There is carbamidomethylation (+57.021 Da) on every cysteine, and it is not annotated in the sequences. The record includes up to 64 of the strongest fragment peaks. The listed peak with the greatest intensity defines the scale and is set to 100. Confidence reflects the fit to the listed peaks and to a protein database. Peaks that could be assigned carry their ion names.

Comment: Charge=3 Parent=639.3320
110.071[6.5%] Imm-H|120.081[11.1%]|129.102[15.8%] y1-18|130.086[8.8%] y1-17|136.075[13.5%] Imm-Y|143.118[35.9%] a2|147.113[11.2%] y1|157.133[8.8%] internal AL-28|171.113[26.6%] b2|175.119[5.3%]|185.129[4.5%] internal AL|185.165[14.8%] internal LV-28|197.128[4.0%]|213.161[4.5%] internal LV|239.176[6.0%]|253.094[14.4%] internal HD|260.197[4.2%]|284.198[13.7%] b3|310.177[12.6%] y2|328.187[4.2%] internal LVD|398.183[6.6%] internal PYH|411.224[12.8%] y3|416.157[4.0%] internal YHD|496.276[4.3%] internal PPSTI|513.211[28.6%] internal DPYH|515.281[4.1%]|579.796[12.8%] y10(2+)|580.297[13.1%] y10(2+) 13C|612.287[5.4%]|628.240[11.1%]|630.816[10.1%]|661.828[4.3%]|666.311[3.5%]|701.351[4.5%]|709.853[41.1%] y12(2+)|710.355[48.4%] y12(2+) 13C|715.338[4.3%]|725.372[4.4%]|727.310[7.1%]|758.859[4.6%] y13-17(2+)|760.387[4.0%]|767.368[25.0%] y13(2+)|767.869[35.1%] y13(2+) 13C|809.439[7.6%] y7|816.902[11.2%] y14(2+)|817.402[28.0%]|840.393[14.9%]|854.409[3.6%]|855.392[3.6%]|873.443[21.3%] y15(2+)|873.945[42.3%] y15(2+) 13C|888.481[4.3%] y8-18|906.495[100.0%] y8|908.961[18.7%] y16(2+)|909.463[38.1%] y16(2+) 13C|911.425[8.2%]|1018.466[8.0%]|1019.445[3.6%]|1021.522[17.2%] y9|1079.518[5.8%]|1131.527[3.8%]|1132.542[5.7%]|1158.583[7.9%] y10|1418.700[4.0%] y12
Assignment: VALVDPYHDPPSTITYK (confidence 99%)
Modified residues: none
Chemical formula: C89H134N20O27
Theoretical neutral mass: 1914.9727 Da
Precursor mass error: +0.8 ppm
Bond coverage: 12 of 16
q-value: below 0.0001
Source protein: Acyl-activating enzyme 16 (KIW84_071919, A0A9D4ZWQ7)
Location: 82-98
Species: Pisum sativum
Neutral mass: 1914.974 Da

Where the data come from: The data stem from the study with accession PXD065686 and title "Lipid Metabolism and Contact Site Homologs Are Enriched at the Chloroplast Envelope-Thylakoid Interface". Sample organism: Lathyrus oleraceus. Experimental condition: material: chloroplast membrane fraction; extract: sucrose gradient membrane fraction, in-gel tryptic digest. The digest was prepared with trypsin. MS instrument: Orbitrap Eclipse.